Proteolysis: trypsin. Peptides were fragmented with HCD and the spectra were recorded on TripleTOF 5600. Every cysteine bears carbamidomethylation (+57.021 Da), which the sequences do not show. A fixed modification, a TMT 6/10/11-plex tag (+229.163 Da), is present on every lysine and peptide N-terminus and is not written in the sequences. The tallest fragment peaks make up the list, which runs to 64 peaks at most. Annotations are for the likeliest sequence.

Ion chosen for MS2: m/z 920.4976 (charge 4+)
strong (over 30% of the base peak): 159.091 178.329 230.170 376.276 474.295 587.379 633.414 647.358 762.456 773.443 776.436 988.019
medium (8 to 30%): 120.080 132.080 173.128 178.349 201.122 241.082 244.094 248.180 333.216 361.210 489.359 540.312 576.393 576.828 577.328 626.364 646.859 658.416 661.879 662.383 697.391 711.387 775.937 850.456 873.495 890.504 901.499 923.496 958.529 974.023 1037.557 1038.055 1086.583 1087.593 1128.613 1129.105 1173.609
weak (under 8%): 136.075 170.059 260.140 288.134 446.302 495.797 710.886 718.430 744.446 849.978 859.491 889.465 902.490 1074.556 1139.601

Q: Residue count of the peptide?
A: Length: 26 residues.

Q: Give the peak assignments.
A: y1 (376.276) | y2 (489.359) | y3 (576.393) | y4 (633.414) | y5 (762.456) | y6 (890.504) | b1 (361.210) | b2 (474.295) | b3 (587.379) | b4 (658.416) | b5 (773.443) | b6 (901.499) | b7 (958.529) | b8 (1086.583) | b9 (1173.609) | b12(2+) (923.496) | b13(2+) (988.019) | b14(2+) (1037.557) | y5-H2O (744.446) | y6-NH3 (873.495) | b11-H2O(2+) (849.978) | b11-NH3(2+) (850.456) | b16-H2O(2+) (1128.613) | b16-NH3(2+) (1129.105) | a1 (333.216) | a2 (446.302) | int(VT-CO) (173.128) | int(VT) (201.122) | int(DQ) (244.094) | int(TW-CO) (260.140) | int(TW) (288.134) | immonium W (159.091) | cleaved tag (230.170) | b14(2+) iso1 (1038.055)

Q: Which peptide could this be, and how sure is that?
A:
#1 MLLADQGQSWKEEVVTVETWQEGSLK, almost certain, 99%

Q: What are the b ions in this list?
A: b1, b2, b3, b4, b5, b6, b7, b8, b9, b12, b13 and b14.

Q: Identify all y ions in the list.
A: y1, y2, y3, y4, y5 and y6.